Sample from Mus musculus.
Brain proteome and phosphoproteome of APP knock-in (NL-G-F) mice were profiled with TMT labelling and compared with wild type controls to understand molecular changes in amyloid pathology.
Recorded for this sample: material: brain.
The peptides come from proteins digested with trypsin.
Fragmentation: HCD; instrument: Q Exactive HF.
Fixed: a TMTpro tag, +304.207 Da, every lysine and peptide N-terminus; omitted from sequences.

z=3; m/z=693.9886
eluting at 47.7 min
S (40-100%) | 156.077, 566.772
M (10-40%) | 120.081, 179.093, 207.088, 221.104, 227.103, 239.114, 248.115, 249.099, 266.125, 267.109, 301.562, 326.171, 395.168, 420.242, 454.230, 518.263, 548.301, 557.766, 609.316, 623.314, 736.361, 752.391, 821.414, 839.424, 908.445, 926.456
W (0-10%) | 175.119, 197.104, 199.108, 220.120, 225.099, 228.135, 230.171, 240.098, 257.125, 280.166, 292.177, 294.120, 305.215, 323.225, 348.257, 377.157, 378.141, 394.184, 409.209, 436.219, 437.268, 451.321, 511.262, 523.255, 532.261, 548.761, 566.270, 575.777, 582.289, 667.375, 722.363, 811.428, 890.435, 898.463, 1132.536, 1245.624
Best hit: DQFGSSHS[Phospho]LPEVQQH, probability 98%
PTMs: phosphorylation on S8; Molecular formula: C80[13C]7H132N23[15N]2O32P; Calculated mass: 2078.9383 Da; Mass error: +2.7 ppm; Intensity explained: 70%; Source protein: Protein piccolo (Pclo, Q9QYX7); Location: 4318-4332; Taxon: Mus musculus; Measured neutral mass: 2078.944 Da; Peptide ends: one end was not made by the enzyme
Peak labels:
ion	m/z
imm(F)	120.081
y1	156.077
internal SH-CO	197.104
internal PE-CO	199.108
internal SH-H2O	207.088
internal SH	225.099
internal PE	227.103
internal VQ	228.135
internal QQ	257.125
y2-H2O	266.125
y2-NH3	267.109
tag ion	305.215
internal PEV	326.171
internal S[Phospho]LP	378.141
y3-H2O	394.184
y3-NH3	395.168
b1	420.242
internal PEVQ	454.230
y4	511.262
b7-H2O++	523.255
b7++	532.261
b2	548.301
b8-H3PO4++	566.772
internal PEVQQ	582.289
b9-H3PO4++	623.314
a3	667.375
b11-H3PO4++	736.361
b4	752.391
a5	811.428
b5-H2O	821.414
b5	839.424
a6	898.463
b6-H2O	908.445
b6	926.456
b8-H3PO4	1132.536
b9-H3PO4	1245.624